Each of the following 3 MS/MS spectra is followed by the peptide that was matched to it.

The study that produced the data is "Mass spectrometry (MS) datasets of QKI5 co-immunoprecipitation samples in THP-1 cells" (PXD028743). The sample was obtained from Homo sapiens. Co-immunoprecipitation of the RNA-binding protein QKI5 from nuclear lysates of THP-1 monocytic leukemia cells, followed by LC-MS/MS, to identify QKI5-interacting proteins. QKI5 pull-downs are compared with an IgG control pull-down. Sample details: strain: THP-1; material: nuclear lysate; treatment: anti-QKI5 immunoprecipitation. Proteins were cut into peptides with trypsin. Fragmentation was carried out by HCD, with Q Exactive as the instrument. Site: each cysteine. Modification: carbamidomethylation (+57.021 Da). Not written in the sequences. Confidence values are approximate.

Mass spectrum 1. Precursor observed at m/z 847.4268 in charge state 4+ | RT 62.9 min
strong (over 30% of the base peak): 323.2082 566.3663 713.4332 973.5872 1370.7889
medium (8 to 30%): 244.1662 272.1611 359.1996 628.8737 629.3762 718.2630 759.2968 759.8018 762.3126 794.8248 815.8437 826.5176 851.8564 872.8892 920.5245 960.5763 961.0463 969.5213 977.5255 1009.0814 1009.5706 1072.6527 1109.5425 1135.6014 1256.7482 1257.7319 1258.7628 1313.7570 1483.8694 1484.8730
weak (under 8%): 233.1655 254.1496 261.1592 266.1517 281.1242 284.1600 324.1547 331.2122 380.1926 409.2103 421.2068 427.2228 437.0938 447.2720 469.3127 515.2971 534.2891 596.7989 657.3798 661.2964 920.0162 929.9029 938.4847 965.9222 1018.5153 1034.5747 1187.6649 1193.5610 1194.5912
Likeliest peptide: VESKYGPPCPSCPAPEFLGGPSVFLFPPKPK, probability 0.90
Explained peaks: y5 at 566.3663 | y13 at 1370.7889 | y8 at 973.5872 | y6 at 713.4332 | internal PPK at 323.2082 | y11 at 1256.7482 | y7 at 826.5176 | y12 at 1313.7570 | y14 13C at 1484.8730 | y14 at 1483.8694 | y11^2 13C at 629.3762 | y11^2 at 628.8737 | y17-H2O^2 13C at 920.5245 | y2 at 244.1662 | y9 at 1072.6527 | b8-NH3^2 at 421.2068 | y17-H2O^2 at 920.0162 | y12^2 at 657.3798 | b6-NH3^2 at 324.1547 | internal FL-CO at 233.1655 | b4-NH3 at 427.2228 | internal PSV at 284.1600 | internal FL at 261.1592 | internal PAP at 266.1517 | y4 at 469.3127

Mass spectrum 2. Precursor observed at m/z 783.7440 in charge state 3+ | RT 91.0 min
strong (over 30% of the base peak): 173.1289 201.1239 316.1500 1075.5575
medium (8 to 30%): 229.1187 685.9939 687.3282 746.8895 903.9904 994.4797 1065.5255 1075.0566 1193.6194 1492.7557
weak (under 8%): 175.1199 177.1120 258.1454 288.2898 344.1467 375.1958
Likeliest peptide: SLDLDSIIAEVKAQYEDIAQK, probability 0.90
Explained peaks: a2 at 173.1289 | b3 at 316.1500 | b2 at 201.1239 | y9 at 1065.5255 | internal LD at 229.1187 | y19^2 at 1075.0566 | y10 at 1193.6194 | y13^2 at 746.8895 | y8 at 994.4797 | y13 at 1492.7557 | internal DLD at 344.1467 | y2-NH3 at 258.1454

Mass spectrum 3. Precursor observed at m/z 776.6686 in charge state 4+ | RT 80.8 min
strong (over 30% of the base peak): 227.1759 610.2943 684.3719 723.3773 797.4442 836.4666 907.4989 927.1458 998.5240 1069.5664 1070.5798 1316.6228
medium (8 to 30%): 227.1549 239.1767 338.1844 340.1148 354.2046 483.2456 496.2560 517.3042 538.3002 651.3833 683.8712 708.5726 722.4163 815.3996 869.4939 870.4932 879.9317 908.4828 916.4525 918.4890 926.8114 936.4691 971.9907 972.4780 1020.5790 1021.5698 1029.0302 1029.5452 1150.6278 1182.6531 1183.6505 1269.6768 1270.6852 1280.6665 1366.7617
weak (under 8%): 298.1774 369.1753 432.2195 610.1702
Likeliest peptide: LLVPAAEGEDSLKKMQLMELAILNGTYR, probability 0.90
Explained peaks: b2 at 227.1759 | y8 at 907.4989 | y6 at 723.3773 | y5 at 610.2943 | y7 at 836.4666 | y25^3 13C at 927.1458 | y25^3 at 926.8114 | y9 at 1020.5790 | y11 at 1280.6665 | y4 at 496.2560 | y2 at 338.1844 | internal PAAE at 369.1753